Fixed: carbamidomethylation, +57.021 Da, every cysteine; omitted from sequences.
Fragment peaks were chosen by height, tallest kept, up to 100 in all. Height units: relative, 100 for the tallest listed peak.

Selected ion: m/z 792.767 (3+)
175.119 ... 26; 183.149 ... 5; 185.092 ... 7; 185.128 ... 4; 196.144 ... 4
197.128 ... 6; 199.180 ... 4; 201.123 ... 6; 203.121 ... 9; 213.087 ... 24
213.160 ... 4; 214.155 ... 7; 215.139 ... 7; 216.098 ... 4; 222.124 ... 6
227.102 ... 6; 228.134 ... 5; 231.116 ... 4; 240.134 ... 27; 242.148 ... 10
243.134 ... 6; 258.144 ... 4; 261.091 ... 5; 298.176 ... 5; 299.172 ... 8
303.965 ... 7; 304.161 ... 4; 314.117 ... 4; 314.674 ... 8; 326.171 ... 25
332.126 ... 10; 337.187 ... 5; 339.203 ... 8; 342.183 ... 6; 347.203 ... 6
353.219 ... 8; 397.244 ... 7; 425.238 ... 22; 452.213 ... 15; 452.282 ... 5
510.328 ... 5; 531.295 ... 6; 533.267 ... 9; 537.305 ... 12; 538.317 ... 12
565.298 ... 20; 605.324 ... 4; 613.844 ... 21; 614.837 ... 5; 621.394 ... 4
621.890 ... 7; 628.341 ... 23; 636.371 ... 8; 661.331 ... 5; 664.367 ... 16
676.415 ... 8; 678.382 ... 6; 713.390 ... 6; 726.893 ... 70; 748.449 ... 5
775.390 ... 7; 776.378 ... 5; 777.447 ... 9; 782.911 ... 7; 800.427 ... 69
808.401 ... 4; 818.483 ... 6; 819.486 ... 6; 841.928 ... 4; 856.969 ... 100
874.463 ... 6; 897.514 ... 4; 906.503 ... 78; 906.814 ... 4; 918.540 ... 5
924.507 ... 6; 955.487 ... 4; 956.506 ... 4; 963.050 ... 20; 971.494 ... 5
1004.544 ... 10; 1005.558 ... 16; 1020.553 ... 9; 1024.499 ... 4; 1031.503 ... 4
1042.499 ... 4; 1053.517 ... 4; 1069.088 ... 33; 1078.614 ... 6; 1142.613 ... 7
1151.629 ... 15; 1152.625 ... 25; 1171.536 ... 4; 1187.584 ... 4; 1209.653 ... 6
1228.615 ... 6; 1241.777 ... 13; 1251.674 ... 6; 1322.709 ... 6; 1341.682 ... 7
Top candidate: [-17.0265]-QKPDIVLFPEPVRVLEGETAR (0.99)
Modified residues: cyclisation to pyroglutamate on the N-terminus | Chemical formula: C108H174N28O32 | Calculated mass: 2375.2849 Da | Cleavages seen: 13 of 20 | Measured neutral mass: 2375.279 Da | Order not fixed by the main ion series: Q1-K2, P9-E10, P11-R13, L15-E16, G17-E18, T19-A20
Annotation: {"y1 +R": 175.119, "y3 +TA": 347.203, "y5 +GE": 533.267, "y7 +LE": 775.390, "y8 +V": 874.463, "y11 2+ +PVR": 613.844, "y13 2+ +PE": 726.893, "y14 2+ +F": 800.427, "y15 2+ +L": 856.969, "y16 2+ +V": 906.503, "y17 2+ +I": 963.050, "y18 2+ +D": 1020.553, "y19 2+ +P": 1069.088, "b2 +[-17.0265]-QK": 240.134, "b3 +P": 337.187, "b4 +D": 452.213, "b5 +I": 565.298, "b6 +V": 664.367, "b7 +L": 777.447, "y11-NH3": 1209.653, "b2-H2O": 222.124, "b9-NH3": 1004.544, "a5": 537.305, "a6": 636.371, "int PD-CO": 185.092, "int PV": 197.128, "int PD": 213.087, "int IV": 213.160, "int LE-CO": 215.139, "int PE": 227.102, "int LE": 243.134, "int PDI": 326.171, "int PDIV": 425.238}

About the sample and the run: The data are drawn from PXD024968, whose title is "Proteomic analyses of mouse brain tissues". In terms of species, the sample is from Mus musculus. Digestion was done with trypsin. The peptide ions were fragmented by HCD; the mass spectrometer was Q Exactive HF.